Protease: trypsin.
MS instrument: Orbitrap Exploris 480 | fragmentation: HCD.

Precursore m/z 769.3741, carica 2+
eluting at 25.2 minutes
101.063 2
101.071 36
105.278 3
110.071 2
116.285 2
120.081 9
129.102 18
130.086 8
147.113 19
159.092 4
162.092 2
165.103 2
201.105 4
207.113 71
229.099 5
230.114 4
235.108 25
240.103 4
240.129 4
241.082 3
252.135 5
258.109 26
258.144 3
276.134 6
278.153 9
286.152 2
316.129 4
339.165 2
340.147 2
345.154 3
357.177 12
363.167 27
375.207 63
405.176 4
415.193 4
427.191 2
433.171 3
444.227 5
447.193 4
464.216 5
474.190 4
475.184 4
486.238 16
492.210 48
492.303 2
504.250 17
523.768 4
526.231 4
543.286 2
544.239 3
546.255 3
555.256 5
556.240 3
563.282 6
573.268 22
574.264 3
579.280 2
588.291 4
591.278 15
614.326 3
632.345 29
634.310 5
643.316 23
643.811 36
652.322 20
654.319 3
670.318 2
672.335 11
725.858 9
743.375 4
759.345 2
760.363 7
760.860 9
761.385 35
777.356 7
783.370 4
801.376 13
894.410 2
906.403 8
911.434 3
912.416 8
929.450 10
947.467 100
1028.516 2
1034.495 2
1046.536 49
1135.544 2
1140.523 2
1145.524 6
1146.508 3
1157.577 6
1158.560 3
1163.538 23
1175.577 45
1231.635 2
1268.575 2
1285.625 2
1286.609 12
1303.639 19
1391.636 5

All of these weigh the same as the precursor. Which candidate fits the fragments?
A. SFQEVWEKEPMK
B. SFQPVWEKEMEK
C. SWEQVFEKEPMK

A - SFQEVWEKEPMK. Matching the b and y ions to the spectrum gives 23 for A, 9 for B and 12 for C.

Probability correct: 99%
What each peak is:
y1 147.11
y2 278.15
y3 375.21
y4 504.25
y5 632.35
y6 761.39
y7 947.47
y8 1046.54
y8^2+ 523.77
y9 1175.58
y9^2+ 588.29
y10 1303.64
y10^2+ 652.32
y11^2+ 725.86
b2 235.11
b3 363.17
b4 492.21
b5 591.28
b6 777.36
b7 906.40
b8 1034.50
b9 1163.54
b11 1391.64
y1-H2O 129.10
y1-NH3 130.09
y4-H2O 486.24
y6-H2O 743.38
y7-H2O 929.45
y8-H2O 1028.52
y9-H2O 1157.58
y9-NH3 1158.56
y10-H2O 1285.63
y10-NH3 1286.61
y10-H2O^2+ 643.32
y10-NH3^2+ 643.81
b3-H2O 345.15
b4-NH3 475.18
b5-H2O 573.27
b6-H2O 759.35
b9-H2O 1145.52
b9-NH3 1146.51
a2 207.11
a4 464.22
a5 563.28
a9 1135.54
precursor-H2O^2+ 760.36
precursor-NH3^2+ 760.86
internal-PM-CO 201.11
internal-PM 229.10
internal-QE-CO 230.11
internal-QE 258.11
internal-EK 258.14
internal-FQ 276.13
internal-WE 316.13
internal-QEV-H2O 339.17
internal-QEV 357.18
internal-FQE 405.18
internal-WEK 444.23
internal-EVWE 544.24
immonium Q 101.07
immonium F 120.08
immonium W 159.09